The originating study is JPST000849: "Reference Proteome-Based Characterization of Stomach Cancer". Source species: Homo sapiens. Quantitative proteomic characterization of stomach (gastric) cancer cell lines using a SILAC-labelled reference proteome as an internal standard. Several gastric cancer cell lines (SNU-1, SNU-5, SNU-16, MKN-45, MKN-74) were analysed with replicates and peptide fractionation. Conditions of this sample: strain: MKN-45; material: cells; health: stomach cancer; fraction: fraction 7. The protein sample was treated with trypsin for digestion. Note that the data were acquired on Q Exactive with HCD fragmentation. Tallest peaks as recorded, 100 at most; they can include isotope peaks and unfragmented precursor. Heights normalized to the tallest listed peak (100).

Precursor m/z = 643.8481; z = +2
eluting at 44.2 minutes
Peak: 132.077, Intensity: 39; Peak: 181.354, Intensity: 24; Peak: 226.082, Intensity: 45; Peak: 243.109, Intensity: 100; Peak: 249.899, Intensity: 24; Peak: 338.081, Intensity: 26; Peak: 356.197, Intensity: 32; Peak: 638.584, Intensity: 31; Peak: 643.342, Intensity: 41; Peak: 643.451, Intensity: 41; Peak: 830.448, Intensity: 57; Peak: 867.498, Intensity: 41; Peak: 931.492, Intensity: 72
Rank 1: NQLTAM[Oxidation]SSVLAK[Label:13C(6)15N(2)] - 0.80; alternatively other - 0.20
Interpreted peaks:
b2 243.109
y9 931.492
y8 830.448
b2-NH3 226.082
y9-CH4SO 867.498
b3 356.197